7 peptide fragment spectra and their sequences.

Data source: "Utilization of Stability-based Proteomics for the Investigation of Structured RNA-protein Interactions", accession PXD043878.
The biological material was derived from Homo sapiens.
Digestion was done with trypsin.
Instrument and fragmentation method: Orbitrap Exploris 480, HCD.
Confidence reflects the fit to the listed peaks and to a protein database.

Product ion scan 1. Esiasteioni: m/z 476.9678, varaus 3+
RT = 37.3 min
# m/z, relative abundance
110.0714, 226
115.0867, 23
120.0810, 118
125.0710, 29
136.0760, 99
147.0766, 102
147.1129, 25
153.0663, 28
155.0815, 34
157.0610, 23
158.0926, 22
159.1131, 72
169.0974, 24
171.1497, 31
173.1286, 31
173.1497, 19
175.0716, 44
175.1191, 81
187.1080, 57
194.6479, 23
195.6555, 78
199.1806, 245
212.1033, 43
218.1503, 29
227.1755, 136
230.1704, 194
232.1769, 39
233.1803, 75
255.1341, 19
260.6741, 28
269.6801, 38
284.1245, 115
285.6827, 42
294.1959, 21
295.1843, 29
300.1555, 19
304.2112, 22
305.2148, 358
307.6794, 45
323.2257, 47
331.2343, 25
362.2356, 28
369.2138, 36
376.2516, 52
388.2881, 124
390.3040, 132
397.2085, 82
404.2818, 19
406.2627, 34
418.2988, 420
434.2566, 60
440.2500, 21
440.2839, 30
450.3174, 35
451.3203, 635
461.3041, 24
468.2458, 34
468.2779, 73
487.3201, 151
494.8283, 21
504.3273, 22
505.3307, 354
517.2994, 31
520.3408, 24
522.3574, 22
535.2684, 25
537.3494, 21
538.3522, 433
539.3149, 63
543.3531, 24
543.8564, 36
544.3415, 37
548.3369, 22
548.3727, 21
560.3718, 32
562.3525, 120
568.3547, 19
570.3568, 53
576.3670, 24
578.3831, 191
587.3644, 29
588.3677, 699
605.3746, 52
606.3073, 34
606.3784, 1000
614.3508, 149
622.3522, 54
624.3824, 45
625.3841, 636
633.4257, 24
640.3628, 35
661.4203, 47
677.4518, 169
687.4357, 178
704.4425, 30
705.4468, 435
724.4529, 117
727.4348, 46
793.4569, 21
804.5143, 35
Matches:
  [TMTpro]-ISTVVSSK[TMTpro]: secure, 99%
PTMs: a TMTpro tag on the N-terminus and a TMTpro tag on K8; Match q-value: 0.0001; Protein match: Signal recognition particle 14 kDa protein (SRP14, P37108); Location: 67-74
Identified fragments: 606.3784 is b3, 588.3677 is b3-H2O, 625.3841 is y3, 451.3203 is y1, 705.4468 is b4, 538.3522 is y2, 418.2988 is b1, 305.2148 is whole tag, 505.3307 is b2, 578.3831 is a3, 687.4357 is b4-H2O, 677.4518 is a4, 487.3201 is b2-H2O, 390.3040 is a1, 724.4529 is y4, 147.0766 is internal SS-CO, 159.1131 is internal VS-CO, 187.1080 is internal VS, 175.0716 is internal SS, 269.6801 is y2^2+, 804.5143 is b5, 260.6741 is y2-H2O^2+, 520.3408 is y2-H2O, 169.0974 is internal VS-H2O, 157.0610 is internal SS-H2O

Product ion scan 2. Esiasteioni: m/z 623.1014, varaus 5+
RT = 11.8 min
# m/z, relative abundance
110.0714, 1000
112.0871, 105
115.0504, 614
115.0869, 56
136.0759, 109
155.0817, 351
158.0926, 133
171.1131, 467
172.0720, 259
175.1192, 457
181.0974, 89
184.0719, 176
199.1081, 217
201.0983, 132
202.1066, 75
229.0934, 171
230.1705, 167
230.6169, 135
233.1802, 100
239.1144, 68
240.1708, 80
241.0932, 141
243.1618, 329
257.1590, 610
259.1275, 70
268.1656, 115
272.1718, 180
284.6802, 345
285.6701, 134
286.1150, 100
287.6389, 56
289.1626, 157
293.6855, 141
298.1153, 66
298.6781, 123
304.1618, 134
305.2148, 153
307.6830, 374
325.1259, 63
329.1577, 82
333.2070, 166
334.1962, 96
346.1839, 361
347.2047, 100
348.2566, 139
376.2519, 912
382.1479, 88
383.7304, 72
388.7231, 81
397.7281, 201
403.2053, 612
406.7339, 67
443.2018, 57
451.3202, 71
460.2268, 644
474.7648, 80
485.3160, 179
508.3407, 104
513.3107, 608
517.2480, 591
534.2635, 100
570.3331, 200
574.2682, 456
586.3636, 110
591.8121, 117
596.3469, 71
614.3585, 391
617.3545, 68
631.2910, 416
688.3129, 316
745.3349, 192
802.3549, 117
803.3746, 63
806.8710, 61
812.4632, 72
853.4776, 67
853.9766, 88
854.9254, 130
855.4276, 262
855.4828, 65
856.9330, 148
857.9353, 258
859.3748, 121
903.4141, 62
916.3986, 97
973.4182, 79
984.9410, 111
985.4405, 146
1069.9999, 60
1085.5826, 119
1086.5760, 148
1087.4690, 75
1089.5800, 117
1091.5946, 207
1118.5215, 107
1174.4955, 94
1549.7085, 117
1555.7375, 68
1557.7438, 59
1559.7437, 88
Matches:
  [TMTpro]-AHTPTPGIYM[Oxidation]GRPTHSGGGGGGGGGGGGGGGGR: secure, 99%
PTMs: a TMTpro tag on the N-terminus and oxidation on M10; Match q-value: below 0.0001; Protein match: Transformer-2 protein homolog alpha (TRA2A, Q13595); Location: 200-232
Identified fragments: 110.0714 is immonium H, 376.2519 is b1, 460.2268 is y6, 115.0504 is internal GG, 403.2053 is y5, 257.1590 is b2^2+, 513.3107 is b2, 517.2480 is y7, 171.1131 is internal GI, 175.1192 is y1, 574.2682 is y8, 631.2910 is y9, 614.3585 is b3, 307.6830 is b3^2+, 346.1839 is y4, 155.0817 is internal PG, 688.3129 is y10, 172.0720 is internal GGG, 199.1081 is internal TP, 397.7281 is b5-H2O^2+, 745.3349 is y11, 485.3160 is a2, 229.0934 is internal GGGG, 289.1626 is y3, 305.2148 is whole tag, 348.2566 is a1, 230.6169 is y6^2+, 158.0926 is y1-NH3, 298.6781 is b3-H2O^2+, 859.3748 is y13, 802.3549 is y12, 268.1656 is internal PGI, 586.3636 is a3, 136.0759 is immonium Y, 112.0871 is immonium R-NH3, 347.2047 is b4-H2O^2+, 916.3986 is y14, 1174.4955 is y18, 181.0974 is internal TP-H2O, 329.1577 is y4-NH3, 474.7648 is b7-H2O^2+, 973.4182 is y15, 1087.4690 is y17, 202.1066 is y5^2+, 812.4632 is b5, 596.3469 is b3-H2O, 259.1275 is y7^2+, 239.1144 is internal HT, 406.7339 is b5^2+, 443.2018 is y6-NH3, 287.6389 is y8^2+

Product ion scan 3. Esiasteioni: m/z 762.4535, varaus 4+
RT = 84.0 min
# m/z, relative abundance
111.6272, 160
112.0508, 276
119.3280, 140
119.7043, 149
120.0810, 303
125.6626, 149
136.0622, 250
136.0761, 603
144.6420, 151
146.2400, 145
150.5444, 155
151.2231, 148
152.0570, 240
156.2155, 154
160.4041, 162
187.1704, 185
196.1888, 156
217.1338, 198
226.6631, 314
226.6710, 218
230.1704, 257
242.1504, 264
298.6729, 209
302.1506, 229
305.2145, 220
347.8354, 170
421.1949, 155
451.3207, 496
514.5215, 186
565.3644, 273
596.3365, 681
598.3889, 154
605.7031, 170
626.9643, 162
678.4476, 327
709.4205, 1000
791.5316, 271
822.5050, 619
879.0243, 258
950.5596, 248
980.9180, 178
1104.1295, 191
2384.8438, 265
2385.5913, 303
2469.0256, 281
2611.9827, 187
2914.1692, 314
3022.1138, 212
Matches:
  [TMTpro]-YQLLQLVEPFGVISNHLILNK[TMTpro]: probable, 90%
PTMs: a TMTpro tag on the N-terminus and a TMTpro tag on K21; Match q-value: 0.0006; Protein match: Matrin-3 (MATR3, P43243); Location: 413-433
Identified fragments: 709.4205 is b3, 596.3365 is b2, 822.5050 is b4, 136.0761 is immonium Y, 451.3207 is y1, 678.4476 is y3, 120.0810 is immonium F, 565.3644 is y2, 791.5316 is y4, 950.5596 is b5, 302.1506 is internal PFG, 305.2145 is whole tag

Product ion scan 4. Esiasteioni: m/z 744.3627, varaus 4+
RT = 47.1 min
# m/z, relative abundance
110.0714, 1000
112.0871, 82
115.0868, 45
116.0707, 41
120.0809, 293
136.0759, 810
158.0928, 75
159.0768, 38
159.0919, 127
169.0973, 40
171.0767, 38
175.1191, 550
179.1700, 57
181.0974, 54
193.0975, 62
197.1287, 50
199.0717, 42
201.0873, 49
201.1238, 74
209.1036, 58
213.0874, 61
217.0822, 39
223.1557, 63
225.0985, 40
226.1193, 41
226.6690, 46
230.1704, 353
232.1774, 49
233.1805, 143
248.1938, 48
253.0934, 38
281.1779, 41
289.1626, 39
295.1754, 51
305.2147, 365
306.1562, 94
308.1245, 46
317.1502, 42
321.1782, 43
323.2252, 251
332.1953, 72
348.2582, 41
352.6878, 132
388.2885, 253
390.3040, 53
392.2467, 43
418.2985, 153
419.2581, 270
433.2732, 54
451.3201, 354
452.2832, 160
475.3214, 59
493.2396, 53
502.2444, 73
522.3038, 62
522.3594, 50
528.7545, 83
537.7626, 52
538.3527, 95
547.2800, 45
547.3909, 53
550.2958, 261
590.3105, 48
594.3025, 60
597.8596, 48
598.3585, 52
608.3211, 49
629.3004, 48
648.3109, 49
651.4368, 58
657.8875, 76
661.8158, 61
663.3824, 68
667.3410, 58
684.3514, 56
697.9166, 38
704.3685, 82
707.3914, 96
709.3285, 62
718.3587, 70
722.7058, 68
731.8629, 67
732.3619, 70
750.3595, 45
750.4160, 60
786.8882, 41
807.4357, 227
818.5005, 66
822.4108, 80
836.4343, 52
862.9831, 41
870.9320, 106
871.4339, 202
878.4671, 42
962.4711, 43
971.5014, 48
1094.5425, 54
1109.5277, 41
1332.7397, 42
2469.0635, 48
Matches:
  [TMTpro]-NMLSGYAEPAHINDFM[Oxidation]FEQQRR: probable, 90%
PTMs: a TMTpro tag on the N-terminus and oxidation on M16; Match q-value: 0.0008; Protein match: Pre-mRNA-processing factor 17 (CDC40, O60508); Location: 109-130
Identified fragments: 110.0714 is immonium H, 136.0759 is immonium Y, 175.1191 is y1, 305.2147 is whole tag, 120.0809 is immonium F, 419.2581 is b1, 550.2958 is b2, 807.4357 is b5, 306.1562 is internal PAH, 112.0871 is immonium R-NH3, 158.0928 is y1-NH3, 718.3587 is y11-CH4SO^2+, 663.3824 is b3, 522.3038 is a2, 750.4160 is b4, 648.3109 is internal PAHIND, 308.1245 is internal SGY, 750.3595 is y11^2+

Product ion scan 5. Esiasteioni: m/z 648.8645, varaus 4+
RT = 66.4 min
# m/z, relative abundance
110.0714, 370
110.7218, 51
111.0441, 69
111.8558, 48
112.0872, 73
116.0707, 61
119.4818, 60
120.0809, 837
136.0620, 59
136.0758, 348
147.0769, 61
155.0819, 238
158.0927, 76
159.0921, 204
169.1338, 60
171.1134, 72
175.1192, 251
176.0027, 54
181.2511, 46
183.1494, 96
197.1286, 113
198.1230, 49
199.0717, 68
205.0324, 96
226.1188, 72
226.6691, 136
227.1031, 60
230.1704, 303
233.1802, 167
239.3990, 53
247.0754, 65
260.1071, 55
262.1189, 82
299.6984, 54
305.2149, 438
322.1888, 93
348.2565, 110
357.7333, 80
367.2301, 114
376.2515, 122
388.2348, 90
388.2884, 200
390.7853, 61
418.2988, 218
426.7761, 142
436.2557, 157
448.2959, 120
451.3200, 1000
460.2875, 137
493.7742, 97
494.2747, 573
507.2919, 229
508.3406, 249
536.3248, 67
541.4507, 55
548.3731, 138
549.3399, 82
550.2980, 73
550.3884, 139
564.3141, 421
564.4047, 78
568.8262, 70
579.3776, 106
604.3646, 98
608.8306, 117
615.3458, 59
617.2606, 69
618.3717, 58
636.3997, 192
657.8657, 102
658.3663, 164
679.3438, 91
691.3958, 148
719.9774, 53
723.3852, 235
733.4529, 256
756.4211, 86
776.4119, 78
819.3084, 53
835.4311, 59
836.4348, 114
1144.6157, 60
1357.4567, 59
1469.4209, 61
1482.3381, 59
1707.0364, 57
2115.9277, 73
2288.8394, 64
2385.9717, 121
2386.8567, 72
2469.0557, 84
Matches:
  [TMTpro]-K[TMTpro]DCEVVM[Oxidation]M[Oxidation]IGLPGAGK[TMTpro]: probable, 90%
PTMs: a TMTpro tag on the N-terminus, a TMTpro tag on K1, oxidation on M7, oxidation on M8 and a TMTpro tag on K16; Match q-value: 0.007; Protein match: Heterogeneous nuclear ribonucleoprotein U (HNRNPU, Q00839); Location: 495-510
Identified fragments: 451.3200 is y1, 305.2149 is whole tag, 733.4529 is y5, 508.3406 is y2, 636.3997 is y4, 426.7761 is b2^2+, 367.2301 is y5^2+, 836.4348 is b9-H2O^2+, 579.3776 is y3

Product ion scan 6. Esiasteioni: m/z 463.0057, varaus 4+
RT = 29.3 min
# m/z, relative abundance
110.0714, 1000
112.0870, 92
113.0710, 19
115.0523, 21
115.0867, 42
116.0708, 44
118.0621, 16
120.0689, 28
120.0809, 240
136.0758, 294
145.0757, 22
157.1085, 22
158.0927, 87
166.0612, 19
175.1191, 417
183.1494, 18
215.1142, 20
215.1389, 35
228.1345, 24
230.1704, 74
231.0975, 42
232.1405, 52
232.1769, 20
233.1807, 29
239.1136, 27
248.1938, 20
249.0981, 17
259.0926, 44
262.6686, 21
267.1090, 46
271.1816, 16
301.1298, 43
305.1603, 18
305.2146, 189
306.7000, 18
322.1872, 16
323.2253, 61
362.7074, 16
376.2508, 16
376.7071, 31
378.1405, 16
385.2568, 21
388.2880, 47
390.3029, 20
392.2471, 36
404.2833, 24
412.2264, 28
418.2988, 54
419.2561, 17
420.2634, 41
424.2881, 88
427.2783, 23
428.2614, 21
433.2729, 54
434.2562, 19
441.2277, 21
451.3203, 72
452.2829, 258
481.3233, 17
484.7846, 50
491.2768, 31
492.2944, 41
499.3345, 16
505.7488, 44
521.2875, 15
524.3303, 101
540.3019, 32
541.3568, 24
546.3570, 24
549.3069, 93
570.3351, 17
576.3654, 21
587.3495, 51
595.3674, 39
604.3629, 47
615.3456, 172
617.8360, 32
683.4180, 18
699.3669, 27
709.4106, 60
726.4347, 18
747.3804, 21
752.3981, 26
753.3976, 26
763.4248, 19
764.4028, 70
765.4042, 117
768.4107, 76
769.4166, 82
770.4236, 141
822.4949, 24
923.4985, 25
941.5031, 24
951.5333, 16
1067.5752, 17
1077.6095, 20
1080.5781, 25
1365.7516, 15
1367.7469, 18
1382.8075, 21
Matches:
  [TMTpro]-FYHEELNAPIRR: secure, 99%
PTMs: a TMTpro tag on the N-terminus; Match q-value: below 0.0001; Protein match: Splicing factor C9orf78 (C9orf78, Q9NZ63); Location: 227-238
Identified fragments: 110.0714 is immonium H, 175.1191 is y1, 136.0758 is immonium Y, 452.2829 is b1, 120.0809 is immonium F, 305.2146 is whole tag, 615.3456 is b2, 524.3303 is y4-NH3, 549.3069 is y9^2+, 112.0870 is immonium R-NH3, 424.2881 is a1, 158.0927 is y1-NH3, 709.4106 is y6-NH3, 587.3495 is a2, 484.7846 is y8^2+, 267.1090 is internal HE, 259.0926 is internal EE, 505.7488 is b5^2+, 301.1298 is internal YH, 231.0975 is internal EE-CO, 420.2634 is y7^2+, 595.3674 is y5-NH3, 617.8360 is y10^2+, 540.3019 is y9-H2O^2+, 376.7071 is b3^2+, 412.2264 is y10^3+, 239.1136 is internal HE-CO, 699.3669 is y11^2+, 752.3981 is b3, 1080.5781 is y9-NH3, 228.1345 is internal LN, 541.3568 is y4, 822.4949 is y7-NH3, 427.2783 is y3-NH3, 157.1085 is y1-H2O, 262.6686 is y4-NH3^2+, 441.2277 is b4^2+, 306.7000 is y5^2+, 726.4347 is y6, 249.0981 is internal HE-H2O, 951.5333 is y8-NH3, 271.1816 is y4^2+

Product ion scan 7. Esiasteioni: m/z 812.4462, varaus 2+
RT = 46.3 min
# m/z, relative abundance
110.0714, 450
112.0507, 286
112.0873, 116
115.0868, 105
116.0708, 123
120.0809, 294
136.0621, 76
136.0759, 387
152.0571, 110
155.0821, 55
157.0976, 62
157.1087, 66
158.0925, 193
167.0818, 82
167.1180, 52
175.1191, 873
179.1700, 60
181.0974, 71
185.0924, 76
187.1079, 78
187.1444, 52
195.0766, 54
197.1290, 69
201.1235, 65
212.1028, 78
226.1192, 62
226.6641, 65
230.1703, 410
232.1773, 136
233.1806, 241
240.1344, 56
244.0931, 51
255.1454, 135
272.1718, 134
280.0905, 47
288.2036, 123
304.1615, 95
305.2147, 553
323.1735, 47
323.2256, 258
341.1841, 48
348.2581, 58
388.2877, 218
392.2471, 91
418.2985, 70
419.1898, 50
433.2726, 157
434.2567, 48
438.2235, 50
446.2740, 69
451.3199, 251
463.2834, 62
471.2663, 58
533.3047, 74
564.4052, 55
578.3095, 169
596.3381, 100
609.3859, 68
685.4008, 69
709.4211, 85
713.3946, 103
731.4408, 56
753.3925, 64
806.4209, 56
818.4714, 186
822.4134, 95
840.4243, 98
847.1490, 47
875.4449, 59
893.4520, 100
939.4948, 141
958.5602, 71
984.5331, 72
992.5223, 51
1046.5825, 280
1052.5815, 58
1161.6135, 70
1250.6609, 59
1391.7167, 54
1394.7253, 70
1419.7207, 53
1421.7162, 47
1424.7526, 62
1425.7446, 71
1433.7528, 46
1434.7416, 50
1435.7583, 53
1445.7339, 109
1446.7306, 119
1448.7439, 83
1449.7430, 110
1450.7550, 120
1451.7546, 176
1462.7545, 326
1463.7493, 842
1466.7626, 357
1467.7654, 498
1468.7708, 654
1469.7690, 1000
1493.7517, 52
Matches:
  [TMTpro]-SADVESVVSGTLR: secure, 99%
PTMs: a TMTpro tag on the N-terminus; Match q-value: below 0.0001; Protein match: Delta-1-pyrroline-5-carboxylate dehydrogenase, mitochondrial (ALDH4A1, P30038); Location: 326-338
Identified fragments: 175.1191 is y1, 305.2147 is whole tag, 1046.5825 is y10, 158.0925 is y1-NH3, 818.4714 is y8, 578.3095 is b3, 288.2036 is y2, 112.0873 is immonium R-NH3, 893.4520 is b6, 392.2471 is b1, 533.3047 is y5, 1161.6135 is y11, 446.2740 is y4, 157.1087 is y1-H2O, 463.2834 is b2, 875.4449 is b6-H2O, 731.4408 is y7, 806.4209 is b5, 992.5223 is b7